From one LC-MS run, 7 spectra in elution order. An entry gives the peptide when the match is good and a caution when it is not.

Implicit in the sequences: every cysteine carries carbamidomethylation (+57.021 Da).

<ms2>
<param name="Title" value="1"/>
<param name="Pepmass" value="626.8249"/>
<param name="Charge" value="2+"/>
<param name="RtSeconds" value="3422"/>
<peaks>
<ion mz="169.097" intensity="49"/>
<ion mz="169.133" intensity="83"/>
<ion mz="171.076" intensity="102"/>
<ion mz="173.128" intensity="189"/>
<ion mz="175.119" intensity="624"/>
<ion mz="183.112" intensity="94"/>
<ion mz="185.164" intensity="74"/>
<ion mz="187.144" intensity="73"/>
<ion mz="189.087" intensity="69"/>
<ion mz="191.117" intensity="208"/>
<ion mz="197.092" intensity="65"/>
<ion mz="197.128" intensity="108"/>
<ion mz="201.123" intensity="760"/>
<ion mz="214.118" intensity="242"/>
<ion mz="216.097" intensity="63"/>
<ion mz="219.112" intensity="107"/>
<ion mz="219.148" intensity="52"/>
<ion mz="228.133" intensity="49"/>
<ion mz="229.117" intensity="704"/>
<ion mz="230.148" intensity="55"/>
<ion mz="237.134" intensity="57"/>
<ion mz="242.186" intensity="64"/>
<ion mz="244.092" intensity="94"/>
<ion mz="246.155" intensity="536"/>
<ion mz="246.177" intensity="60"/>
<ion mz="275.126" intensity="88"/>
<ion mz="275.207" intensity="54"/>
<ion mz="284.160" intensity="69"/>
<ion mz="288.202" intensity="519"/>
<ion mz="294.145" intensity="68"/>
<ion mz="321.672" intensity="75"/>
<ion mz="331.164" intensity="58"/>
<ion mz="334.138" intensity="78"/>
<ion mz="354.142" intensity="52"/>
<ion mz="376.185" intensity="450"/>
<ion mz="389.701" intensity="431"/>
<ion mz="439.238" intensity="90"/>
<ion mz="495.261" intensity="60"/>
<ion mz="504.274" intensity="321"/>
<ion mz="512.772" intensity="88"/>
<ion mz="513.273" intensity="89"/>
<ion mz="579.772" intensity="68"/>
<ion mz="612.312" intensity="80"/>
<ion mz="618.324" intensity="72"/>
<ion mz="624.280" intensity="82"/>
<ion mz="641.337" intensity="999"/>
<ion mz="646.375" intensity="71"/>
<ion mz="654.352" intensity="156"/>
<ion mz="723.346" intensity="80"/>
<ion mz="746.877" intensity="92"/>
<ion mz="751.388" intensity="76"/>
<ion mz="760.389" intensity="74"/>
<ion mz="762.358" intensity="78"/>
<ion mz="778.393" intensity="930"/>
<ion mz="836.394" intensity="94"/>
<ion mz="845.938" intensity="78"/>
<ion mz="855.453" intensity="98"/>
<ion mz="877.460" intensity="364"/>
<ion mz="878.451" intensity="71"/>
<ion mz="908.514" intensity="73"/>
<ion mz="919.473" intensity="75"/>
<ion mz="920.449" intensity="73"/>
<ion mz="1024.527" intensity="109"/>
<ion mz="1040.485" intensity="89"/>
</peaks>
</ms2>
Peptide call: no confident match

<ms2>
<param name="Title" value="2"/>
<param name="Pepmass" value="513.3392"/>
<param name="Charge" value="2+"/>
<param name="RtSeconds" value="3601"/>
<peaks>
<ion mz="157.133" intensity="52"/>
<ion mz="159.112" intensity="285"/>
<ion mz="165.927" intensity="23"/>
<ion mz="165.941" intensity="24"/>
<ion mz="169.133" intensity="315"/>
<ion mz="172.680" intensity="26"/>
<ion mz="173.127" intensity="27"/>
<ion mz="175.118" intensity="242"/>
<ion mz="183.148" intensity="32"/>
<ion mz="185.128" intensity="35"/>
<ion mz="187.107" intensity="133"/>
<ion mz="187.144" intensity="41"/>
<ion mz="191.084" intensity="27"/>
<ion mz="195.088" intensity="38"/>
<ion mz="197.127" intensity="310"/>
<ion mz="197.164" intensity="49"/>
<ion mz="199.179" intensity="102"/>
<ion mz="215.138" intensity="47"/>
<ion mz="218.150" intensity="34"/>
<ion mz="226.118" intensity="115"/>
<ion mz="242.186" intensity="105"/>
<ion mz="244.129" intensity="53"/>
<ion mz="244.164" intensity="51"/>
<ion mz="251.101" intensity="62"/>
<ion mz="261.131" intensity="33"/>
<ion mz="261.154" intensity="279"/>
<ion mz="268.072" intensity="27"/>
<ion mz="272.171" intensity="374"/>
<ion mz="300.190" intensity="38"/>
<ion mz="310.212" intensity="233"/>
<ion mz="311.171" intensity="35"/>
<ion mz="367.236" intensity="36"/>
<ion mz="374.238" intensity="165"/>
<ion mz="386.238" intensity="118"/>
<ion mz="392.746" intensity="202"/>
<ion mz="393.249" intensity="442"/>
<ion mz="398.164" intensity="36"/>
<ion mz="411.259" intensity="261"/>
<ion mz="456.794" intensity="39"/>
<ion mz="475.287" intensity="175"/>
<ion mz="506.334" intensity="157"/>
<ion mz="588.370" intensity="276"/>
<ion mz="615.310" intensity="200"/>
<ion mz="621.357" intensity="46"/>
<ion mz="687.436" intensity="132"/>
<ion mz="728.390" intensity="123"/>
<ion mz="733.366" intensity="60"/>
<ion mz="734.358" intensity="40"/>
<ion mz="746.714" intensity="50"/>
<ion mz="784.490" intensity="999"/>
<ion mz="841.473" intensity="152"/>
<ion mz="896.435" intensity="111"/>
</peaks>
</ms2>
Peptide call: IKPVITINK
ID confidence: near certain, 98%
Error: -0.6 ppm | Bonds covered: 7 of 8 | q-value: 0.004
Marked peaks: 242.186: b2+; 244.129: y2-NH3+; 261.154: y2+; 310.212: internal PVI; 374.238: y3+; 392.746: y7++; 411.259: internal PVIT; 456.794: y8++; 475.287: y4+; 588.370: y5+; 687.436: y6+; 784.490: y7+

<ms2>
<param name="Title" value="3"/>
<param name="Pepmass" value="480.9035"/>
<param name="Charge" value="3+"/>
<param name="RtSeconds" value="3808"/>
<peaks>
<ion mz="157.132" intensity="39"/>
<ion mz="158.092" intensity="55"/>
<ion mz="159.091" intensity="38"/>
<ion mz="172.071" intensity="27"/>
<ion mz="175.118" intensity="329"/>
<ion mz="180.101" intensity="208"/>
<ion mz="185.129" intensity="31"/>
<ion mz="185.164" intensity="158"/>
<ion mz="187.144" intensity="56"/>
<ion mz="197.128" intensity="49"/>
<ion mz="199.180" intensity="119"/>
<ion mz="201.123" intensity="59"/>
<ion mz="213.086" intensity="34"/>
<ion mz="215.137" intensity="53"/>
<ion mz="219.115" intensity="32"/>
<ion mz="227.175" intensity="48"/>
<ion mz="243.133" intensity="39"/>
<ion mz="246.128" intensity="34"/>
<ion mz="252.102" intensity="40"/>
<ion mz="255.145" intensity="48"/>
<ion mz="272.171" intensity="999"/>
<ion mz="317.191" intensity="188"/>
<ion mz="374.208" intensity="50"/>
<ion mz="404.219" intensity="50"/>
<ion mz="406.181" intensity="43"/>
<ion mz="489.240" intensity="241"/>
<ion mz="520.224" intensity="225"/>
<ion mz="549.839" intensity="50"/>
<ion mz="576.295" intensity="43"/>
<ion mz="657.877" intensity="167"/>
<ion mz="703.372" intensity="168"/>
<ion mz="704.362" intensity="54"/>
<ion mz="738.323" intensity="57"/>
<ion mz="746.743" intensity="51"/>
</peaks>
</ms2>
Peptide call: HGPNNFATLGDAAR
ID confidence: very likely, 90%
Error: -1.3 ppm | Bonds covered: 6 of 13 | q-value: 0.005
Marked peaks: 158.092: y1-NH3+; 175.118: y1+; 252.102: b5-NH3++; 317.191: y3+; 406.181: b4+; 489.240: y5+; 520.224: b5+; 703.372: y7+; 738.323: b7+

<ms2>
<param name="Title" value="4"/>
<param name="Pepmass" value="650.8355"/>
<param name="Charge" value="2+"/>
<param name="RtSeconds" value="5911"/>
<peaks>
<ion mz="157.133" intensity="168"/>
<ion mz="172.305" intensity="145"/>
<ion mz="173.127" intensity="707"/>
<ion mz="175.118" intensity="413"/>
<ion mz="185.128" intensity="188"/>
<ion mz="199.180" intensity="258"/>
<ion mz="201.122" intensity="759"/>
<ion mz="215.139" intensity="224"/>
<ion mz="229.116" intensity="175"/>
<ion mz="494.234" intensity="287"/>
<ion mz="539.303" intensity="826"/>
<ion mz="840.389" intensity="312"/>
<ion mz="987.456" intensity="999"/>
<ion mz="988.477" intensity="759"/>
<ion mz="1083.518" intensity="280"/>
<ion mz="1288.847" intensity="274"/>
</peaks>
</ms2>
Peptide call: ISIFDADHVGAR
ID confidence: very likely, 90%
Error: -0.5 ppm | Bonds covered: 5 of 11 | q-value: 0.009
Marked peaks: 173.127: a2+; 175.118: y1+; 201.122: b2+; 494.234: y9++; 539.303: y5+; 840.389: y8+; 987.456: y9+; 1083.518: y10-NH3+

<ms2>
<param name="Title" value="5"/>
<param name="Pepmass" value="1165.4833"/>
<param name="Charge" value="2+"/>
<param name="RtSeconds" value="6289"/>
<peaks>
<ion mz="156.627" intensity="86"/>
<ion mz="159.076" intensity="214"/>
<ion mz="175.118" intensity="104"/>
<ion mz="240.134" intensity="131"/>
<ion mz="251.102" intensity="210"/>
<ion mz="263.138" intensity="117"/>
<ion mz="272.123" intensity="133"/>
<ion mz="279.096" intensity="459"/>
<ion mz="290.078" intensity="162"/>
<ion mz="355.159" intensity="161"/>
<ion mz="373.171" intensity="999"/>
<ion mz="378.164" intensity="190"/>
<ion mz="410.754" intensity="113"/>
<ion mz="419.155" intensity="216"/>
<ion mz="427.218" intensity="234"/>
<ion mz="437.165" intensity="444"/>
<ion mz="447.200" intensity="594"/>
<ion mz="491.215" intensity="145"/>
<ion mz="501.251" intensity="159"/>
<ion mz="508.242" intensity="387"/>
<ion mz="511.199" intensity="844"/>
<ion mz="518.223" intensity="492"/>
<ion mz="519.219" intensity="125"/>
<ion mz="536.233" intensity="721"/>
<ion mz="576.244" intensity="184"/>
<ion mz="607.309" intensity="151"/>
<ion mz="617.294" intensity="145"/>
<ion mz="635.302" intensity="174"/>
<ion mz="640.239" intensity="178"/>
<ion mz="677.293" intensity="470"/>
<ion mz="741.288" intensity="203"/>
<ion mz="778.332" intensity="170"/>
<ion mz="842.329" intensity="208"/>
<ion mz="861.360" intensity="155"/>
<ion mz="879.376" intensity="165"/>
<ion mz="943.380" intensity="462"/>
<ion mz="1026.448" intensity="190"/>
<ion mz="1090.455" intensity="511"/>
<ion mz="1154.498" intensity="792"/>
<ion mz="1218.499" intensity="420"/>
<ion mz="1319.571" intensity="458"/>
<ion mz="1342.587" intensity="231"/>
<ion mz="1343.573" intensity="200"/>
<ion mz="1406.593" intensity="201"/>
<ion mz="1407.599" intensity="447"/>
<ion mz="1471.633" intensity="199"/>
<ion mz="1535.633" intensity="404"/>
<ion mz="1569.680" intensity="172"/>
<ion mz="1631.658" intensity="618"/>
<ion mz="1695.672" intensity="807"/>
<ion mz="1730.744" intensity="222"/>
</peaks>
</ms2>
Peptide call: TGVDYVCESTGAFTTTEGCM[Oxidation]K
ID confidence: near certain, 99%
Error: -1.2 ppm | Bonds covered: 14 of 20 | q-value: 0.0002
Marked peaks: 159.076: b2+; 240.134: b3-H2O+; 251.102: internal DY-CO; 263.138: internal YV; 272.123: internal GVD; 279.096: internal DY; 290.078: internal CE; 355.159: b4-H2O+; 373.171: b4+; 378.164: internal VDY; 447.200: y4-CH4SO+; 508.242: a5+; 511.199: y4+; 518.223: b5-H2O+; 536.233: b5+; 576.244: y5-CH4SO+; 607.309: a6+; 617.294: b6-H2O+; 635.302: b6+; 640.239: y5+; 677.293: y6-CH4SO+; 741.288: y6+; 842.329: y7+; 943.380: y8+; 1026.448: y9-CH4SO+; 1090.455: y9+; 1218.499: y11+; 1319.571: y12+; 1342.587: y13-CH4SO+; 1406.593: y13+; 1471.633: y14-CH4SO+; 1535.633: y14+; 1631.658: y15-CH4SO+; 1695.672: y15+

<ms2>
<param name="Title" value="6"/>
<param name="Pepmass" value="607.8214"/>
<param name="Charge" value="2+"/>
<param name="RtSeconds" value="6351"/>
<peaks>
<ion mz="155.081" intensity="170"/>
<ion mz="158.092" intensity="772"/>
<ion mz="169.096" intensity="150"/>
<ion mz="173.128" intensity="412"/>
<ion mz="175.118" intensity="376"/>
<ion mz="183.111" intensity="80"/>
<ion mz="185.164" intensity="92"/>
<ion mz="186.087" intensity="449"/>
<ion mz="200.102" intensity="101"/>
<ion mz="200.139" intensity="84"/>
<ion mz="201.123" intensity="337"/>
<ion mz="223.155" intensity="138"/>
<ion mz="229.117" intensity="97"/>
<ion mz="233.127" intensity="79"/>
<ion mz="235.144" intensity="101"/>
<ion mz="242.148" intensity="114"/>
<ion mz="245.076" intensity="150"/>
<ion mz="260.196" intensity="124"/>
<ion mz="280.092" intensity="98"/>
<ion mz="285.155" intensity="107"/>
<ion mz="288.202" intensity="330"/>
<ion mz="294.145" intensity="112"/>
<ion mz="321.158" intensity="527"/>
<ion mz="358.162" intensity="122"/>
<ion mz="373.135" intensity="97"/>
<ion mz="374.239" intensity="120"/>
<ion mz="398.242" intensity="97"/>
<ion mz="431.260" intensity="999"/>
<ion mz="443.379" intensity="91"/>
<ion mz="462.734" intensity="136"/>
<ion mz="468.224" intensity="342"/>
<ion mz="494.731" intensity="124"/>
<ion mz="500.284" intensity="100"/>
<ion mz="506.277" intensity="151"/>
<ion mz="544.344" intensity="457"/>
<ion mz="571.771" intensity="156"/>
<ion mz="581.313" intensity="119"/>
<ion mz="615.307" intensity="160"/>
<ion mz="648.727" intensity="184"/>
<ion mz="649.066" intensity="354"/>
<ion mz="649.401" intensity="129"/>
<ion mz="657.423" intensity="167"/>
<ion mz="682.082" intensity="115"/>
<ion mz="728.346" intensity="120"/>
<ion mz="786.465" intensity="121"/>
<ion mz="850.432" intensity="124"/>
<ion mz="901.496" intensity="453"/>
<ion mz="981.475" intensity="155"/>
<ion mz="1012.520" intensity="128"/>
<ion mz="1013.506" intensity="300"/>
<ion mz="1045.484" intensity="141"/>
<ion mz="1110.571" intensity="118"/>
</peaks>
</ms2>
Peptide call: no confident match

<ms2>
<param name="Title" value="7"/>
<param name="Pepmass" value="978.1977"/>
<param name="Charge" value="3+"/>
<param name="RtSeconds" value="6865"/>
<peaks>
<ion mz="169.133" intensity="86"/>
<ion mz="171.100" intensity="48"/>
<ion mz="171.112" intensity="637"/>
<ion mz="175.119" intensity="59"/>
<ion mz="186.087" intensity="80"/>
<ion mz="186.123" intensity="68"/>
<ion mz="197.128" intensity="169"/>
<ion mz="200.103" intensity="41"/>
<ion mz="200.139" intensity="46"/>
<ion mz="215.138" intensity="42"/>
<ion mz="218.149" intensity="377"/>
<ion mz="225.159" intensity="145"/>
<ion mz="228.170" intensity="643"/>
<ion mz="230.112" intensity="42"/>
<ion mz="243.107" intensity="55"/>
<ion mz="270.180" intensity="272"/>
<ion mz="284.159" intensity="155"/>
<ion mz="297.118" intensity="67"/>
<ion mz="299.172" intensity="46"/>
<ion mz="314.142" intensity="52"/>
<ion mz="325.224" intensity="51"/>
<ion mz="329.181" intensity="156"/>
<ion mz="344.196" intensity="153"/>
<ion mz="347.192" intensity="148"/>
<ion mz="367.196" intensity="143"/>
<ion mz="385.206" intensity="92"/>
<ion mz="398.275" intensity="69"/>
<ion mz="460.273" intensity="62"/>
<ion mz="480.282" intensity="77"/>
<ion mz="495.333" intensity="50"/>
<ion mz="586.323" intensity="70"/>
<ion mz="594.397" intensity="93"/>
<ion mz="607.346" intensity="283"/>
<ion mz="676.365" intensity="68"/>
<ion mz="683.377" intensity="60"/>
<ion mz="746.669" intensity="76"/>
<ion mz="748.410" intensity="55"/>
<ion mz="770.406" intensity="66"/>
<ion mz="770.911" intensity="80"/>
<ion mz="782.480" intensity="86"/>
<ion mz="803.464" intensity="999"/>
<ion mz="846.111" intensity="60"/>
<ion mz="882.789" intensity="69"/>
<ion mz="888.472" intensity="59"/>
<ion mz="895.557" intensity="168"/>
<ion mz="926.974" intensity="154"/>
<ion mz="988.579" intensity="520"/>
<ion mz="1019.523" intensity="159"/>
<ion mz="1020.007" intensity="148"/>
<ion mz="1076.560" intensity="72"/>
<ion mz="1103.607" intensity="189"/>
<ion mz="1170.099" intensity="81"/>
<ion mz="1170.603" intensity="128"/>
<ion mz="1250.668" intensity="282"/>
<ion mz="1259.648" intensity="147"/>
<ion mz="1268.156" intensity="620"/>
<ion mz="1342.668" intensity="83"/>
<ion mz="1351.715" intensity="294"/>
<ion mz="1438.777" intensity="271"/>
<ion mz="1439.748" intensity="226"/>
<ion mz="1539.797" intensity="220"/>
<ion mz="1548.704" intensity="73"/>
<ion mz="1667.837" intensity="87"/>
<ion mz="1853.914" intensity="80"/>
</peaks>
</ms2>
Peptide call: VAVKPVSTIGQGQQTSTFDGKPVFLEAK
ID confidence: near certain, 99%
Error: +0.2 ppm | Bonds covered: 18 of 27 | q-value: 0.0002
Marked peaks: 169.133: internal PV-CO; 171.112: b2+; 186.087: internal GQ; 186.123: internal GK; 197.128: internal PV; 200.139: y2-H2O+; 215.138: internal TI; 218.149: y2+; 228.170: internal VK; 230.112: internal QT; 243.107: internal GQG; 270.180: b3+; 284.159: internal PVS; 299.172: internal IGQ; 314.142: internal QGQ; 325.224: internal VKP; 329.181: y3-H2O+; 344.196: internal PVF; 347.192: y3+; 385.206: internal PVST; 398.275: b4+; 460.273: y4+; 495.333: b5+; 586.323: internal PVFLE; 594.397: b6+; 607.346: y5+; 676.365: y12++; 770.406: y14++; 770.911: y14++ isotope; 782.480: b8+; 803.464: y7+; 888.472: y25+++; 895.557: b9+; 926.974: y17++; 988.579: y9+; 1019.523: y19++; 1103.607: y10+; 1170.099: y22++; 1170.603: y22++ isotope; 1250.668: y11+; 1259.648: y24-NH3++; 1268.156: y24++; 1351.715: y12+; 1539.797: y14+

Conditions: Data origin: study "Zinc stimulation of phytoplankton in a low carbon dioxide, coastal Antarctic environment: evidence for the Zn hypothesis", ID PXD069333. Biomass on GFF filters; SDS extraction with 95 °C heating, reduction, alkylation, trypsin digestion; 2 µg injected on UltiMate 3000 RSLCnano with online two-dimensional active modulation, Orbitrap Fusion DDA, 240 min; some runs repeated with high AGC target. Recorded for this sample: organism: marine phytoplankton community (marine metagenome); material: seawater particulate biomass on GFF filter; setting: coastal Antarctic surface ocean, shipboard incubation. Protease for the digest: trypsin. The mass spectrometer used for acquisition was Orbitrap Fusion.